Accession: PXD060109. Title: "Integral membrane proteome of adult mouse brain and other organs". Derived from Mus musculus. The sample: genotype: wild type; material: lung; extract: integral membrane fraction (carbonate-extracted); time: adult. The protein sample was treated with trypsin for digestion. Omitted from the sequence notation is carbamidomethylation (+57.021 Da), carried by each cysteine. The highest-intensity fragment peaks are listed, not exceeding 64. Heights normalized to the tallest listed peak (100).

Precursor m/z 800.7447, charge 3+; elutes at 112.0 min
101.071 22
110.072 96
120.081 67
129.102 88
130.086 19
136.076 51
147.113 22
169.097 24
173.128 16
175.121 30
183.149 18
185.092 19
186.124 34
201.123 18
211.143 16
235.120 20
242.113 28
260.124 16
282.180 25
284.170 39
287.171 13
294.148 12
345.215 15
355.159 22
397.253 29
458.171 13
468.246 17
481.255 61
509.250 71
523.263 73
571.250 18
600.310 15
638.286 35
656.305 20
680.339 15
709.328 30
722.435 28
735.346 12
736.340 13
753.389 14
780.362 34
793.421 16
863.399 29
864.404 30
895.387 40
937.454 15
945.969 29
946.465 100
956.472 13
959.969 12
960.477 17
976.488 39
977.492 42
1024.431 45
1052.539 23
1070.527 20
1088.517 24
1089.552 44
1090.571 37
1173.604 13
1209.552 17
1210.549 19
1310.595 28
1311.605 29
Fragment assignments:
mz,ion
101.071,immonium Q
110.072,immonium H
120.081,immonium F
129.102,y(1)-H2O
130.086,y(1)-NH3
136.076,immonium Y
147.113,y(1)
183.149,a(2)
211.143,b(2)
242.113,int. SPG
282.180,b(3)
509.250,b(10)²⁺
600.310,b(12)-H2O²⁺
680.339,y(6)
793.421,y(7)
946.465,b(18)²⁺
956.472,y(8)
959.969,y(17)²⁺
960.477,y(17)²⁺ iso1
1070.527,y(9)
Suggested sequence: IPALSPGDHEVTINYLNGFQSK
Conf.: strong, 90%
Modifications: none | Elemental formula: C108H166N28O34 | Mass error: +0.1 ppm | Explained intensity: 38% | Protein match: Leukemia inhibitory factor receptor (Lifr, P42703) | Residues: 98-119 | Organism: Mus musculus | Observed mass: 2399.212 Da | Residues whose order the peaks leave open: I1-P2, L4-S5, P6-E10, V11-I13, N17-G18, F19-S21